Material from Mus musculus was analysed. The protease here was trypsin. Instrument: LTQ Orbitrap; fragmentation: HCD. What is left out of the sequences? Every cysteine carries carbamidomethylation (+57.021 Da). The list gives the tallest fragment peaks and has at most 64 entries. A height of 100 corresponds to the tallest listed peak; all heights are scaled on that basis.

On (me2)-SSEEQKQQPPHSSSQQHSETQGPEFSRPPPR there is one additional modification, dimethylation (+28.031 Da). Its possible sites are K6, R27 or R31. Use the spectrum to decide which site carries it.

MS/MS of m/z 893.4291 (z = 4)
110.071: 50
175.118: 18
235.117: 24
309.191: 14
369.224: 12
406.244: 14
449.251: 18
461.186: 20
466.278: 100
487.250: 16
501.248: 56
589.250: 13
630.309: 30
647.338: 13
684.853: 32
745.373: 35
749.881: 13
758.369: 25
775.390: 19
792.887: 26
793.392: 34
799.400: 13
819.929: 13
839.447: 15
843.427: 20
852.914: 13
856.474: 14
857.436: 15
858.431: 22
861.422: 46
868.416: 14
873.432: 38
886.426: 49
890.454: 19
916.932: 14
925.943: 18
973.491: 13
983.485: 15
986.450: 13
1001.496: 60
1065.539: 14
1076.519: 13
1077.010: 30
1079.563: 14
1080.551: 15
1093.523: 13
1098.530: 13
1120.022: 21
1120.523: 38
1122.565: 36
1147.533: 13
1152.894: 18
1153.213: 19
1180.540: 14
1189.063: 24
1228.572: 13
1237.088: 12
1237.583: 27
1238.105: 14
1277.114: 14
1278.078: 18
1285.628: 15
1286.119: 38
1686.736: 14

So it is K6: (me2)-SSEEQK(me2)QQPPHSSSQQHSETQGPEFSRPPPR. Looking at b8++ at 501.248, b15++ at 861.422 and b8+ at 1001.496, the match is with K6, not with R27. y4+ at 466.278, b8++ at 501.248 and b8+ at 1001.496 can be explained by K6 but not by R31.

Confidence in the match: good
Fragment ions: 466.278 = y4+, 1001.496 = b8+, 501.248 = b8++, 110.071 = Imm-H, 861.422 = b15++, 1120.523 = y20++ M+1, 873.432 = b7+, 1286.119 = y23++ M+1, 1122.565 = y10-NH3+, 745.373 = b6+, 793.392 = y14++ M+1, 684.853 = y12++, 1237.583 = y22++ M+1, 792.887 = y14++, 235.117 = internal PH, 1120.022 = y20++, 461.186 = b4+, 175.118 = y1+, 449.251 = y4-NH3+, 1285.628 = y23++, 839.447 = y7-NH3+, 983.485 = b8-H2O+, 1080.551 = b9-H2O+, 1065.539 = y9-NH3+, 1277.114 = y23-NH3++, 856.474 = y7+, 916.932 = b16-NH3++, 589.250 = b5+, 973.491 = a8+, 1228.572 = y22-NH3++, 1076.519 = y19++, 1098.530 = b9+, 852.914 = y15-NH3++, 1237.088 = y22++, 369.224 = y3+